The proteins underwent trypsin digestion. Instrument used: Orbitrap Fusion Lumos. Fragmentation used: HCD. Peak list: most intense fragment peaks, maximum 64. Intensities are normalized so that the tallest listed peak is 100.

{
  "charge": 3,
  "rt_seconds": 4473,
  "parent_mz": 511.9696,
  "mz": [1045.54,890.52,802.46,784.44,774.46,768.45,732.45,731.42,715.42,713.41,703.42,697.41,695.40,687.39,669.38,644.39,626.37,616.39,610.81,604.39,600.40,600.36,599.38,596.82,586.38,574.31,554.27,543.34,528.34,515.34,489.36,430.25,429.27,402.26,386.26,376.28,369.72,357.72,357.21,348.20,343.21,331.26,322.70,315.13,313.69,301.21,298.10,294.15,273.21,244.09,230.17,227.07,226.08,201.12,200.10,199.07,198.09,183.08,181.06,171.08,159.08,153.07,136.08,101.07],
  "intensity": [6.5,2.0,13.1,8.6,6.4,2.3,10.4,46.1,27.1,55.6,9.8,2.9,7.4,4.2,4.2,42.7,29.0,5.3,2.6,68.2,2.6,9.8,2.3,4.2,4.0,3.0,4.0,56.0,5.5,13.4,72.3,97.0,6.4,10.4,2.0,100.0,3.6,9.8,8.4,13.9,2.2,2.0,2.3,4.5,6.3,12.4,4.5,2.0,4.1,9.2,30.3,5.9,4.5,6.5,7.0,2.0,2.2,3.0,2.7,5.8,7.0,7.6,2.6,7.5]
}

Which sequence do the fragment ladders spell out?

Precursor neutral mass is 1532.887 Da (m/z 511.9696, charge state 3+).

Start at 19.018 (water plus a proton) and follow the y series from the C-terminus:
y1 376.28: +357.26 = K(+229.16)
y2 489.36: +113.08 = L/I
y3 604.39: +115.03 = D
y4 732.45: +128.06 = Q
y6 890.52: +158.07 = tentatively A + S, or G + T, order unknown
Last y ion to whole peptide (MH+): 643.37 = an unresolved gap

b ladder (N-terminus first), start = proton (1.007):
b1 301.21: +300.20 = A with the terminal +229.16
b2 430.25: +129.04 = E
b3 543.34: +113.09 = L/I
b4 644.39: +101.05 = T
b5 731.42: +87.03 = S
b6 802.46: +71.04 = A
b8 1045.54: +243.08 = tentatively D + Q, or E + N, order unknown
MH+ - H2O - last b ion: 470.34 = tentatively K(+229.16) + L/I, order unknown

For the matched peptide, [TMT6plex]-AEITSAQDLK[TMT6plex], the calculated mass is 1532.882 Da. The masses do not tell L from I, so that choice is not read from the ladders.

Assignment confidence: 99%
Fragment ions:
m/z 376.28: y(1)
m/z 430.25: b(2)
m/z 489.36: y(2)
m/z 604.39: y(3)
m/z 543.34: b(3)
m/z 713.41: b(5)-H2O
m/z 731.42: b(5)
m/z 644.39: b(4)
m/z 230.17: tag ion
m/z 626.37: b(4)-H2O
m/z 715.42: y(4)-NH3
m/z 515.34: a(3)
m/z 802.46: b(6)
m/z 301.21: b(1)
m/z 402.26: a(2)
m/z 732.45: y(4)
m/z 357.72: y(4)-H2O++
m/z 703.42: a(5)
m/z 244.09: internal QD
m/z 784.44: b(6)-H2O
m/z 101.07: Q immonium
m/z 200.10: internal AQ
m/z 159.08: internal SA
m/z 1045.54: b(8)
m/z 774.46: a(6)
m/z 616.39: a(4)
m/z 315.13: internal AQD
m/z 273.21: a(1)
m/z 586.38: y(3)-H2O
m/z 890.52: y(6)